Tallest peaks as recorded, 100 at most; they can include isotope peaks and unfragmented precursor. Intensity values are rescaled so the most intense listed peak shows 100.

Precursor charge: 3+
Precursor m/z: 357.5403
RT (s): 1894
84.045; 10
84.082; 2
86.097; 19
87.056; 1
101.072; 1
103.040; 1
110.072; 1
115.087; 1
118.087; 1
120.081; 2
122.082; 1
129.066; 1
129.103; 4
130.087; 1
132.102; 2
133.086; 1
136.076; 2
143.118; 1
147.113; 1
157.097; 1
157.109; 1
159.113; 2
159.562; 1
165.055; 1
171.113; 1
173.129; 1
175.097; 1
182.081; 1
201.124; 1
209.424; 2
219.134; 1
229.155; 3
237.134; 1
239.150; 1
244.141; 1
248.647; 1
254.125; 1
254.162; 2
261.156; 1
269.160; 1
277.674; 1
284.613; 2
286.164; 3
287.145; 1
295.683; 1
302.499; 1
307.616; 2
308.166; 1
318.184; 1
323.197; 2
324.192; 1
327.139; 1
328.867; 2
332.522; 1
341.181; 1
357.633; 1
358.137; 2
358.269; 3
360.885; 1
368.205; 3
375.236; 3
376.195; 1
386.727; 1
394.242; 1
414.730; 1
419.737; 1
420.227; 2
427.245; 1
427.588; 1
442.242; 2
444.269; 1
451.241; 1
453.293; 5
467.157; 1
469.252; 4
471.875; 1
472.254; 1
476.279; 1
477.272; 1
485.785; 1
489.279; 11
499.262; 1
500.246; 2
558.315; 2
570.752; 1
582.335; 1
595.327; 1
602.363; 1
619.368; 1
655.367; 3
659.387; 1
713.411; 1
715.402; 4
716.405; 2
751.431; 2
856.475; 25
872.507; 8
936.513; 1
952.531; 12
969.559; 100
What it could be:
* TPRNLNRSL | 0.99
Modified residues: none
Chemical formula: C44H79N17O14
Monoisotopic mass: 1069.5992 Da
Precursor mass error: -0.2 ppm
Matched intensity: 59%
Bonds covered: 7 of 8
Species: Homo sapiens
Order not fixed by the main ion series: R3-N4
Marked peaks: imm. L/I (86.097), imm. N (87.056), y1 (132.102), a2 (171.113), y2-H2O (201.124), y2 (219.134), internal RS (244.141), internal PR (254.162), internal PRN (368.205), y3 (375.236), b4-H2O (451.241), b4 (469.252), y4-NH3 (472.254), y8-H2O²⁺ (476.279), y4 (489.279), b5 (582.335), internal PRNLN (595.327), y5 (602.363), internal PRNLNR (751.431), y7 (872.507), y8-NH3 (952.531), y8 (969.559)

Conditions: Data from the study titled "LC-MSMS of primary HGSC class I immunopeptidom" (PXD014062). Origin (species): Homo sapiens. Sample conditions: material: ovarian tumor tissue; clinical group: high-grade serous ovarian carcinoma; extract: MHC class I immunoprecipitated peptides (W6/32). The experiment did not involve protease digestion of the sample. Source instrument: Q Exactive HF.